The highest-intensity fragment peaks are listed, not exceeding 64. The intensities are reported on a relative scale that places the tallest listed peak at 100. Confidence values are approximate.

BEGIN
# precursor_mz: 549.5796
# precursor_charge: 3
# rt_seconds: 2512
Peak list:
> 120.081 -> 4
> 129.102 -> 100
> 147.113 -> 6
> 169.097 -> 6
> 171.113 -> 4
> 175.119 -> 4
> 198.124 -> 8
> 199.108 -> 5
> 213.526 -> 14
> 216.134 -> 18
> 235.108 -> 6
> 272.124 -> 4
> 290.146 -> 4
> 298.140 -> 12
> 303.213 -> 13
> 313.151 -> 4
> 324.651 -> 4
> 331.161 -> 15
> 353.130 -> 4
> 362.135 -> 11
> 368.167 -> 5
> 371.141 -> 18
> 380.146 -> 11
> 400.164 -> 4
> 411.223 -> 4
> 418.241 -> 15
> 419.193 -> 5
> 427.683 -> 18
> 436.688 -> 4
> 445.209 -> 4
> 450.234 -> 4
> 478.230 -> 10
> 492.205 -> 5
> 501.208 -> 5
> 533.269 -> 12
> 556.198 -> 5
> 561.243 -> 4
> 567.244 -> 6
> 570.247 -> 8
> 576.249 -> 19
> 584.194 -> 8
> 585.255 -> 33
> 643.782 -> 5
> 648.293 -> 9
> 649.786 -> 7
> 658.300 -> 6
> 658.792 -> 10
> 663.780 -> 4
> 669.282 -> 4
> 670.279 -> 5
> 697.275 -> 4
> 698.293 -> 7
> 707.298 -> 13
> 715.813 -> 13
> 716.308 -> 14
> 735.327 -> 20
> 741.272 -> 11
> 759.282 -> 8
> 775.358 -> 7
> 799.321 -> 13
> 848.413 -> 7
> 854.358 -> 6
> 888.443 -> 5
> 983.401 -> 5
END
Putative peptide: no confident match
Precursor neutral mass: 1645.717 Da

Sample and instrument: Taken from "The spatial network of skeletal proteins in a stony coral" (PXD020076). In terms of species, the sample is from Stylophora pistillata. Sample conditions: material: skeleton (cleaned skeletal powder); treatment: BS3 cross-linking; extract: EDTA-soluble skeletal organic matrix. Enzyme used for proteolysis: trypsin. Instrument used: Q Exactive HF.